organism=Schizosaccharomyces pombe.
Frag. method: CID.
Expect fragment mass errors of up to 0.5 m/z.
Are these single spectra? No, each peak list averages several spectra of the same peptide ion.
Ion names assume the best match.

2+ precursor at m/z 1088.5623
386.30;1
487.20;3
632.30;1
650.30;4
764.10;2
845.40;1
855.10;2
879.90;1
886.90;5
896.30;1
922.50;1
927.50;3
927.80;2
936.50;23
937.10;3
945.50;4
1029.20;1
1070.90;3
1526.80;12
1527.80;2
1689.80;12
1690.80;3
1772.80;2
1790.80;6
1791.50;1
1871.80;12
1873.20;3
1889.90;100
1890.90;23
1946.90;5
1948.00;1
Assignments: 487.20 [y_5], 650.30 [y_6 +Y], 1526.80 [b_13], 1689.80 [b_14 +Y], 1790.80 [b_15 +T], 1889.90 [b_16 +V], 945.50 [b_16(2+)], 1946.90 [b_17 +G], 1772.80 [b_15-18], 886.90 [b_15-18(2+)], 1871.80 [b_16-18], 936.50 [b_16-18(2+)], 1527.80 [b_13+i], 1690.80 [b_14+i], 1890.90 [b_16+i], 1948.00 [b_17+i]
Candidate sequences:
1. YSILSIEDLIHEIYTVGPN: fairly confident, 90%
Formula: C100H154N22O32
Theoretical neutral mass: 2175.1100 Da
Intensity explained: 89%
Backbone bonds with an ion: 5 of 18
Taxon: Schizosaccharomyces pombe
Order taken from the database: Y1-I13, P18-N19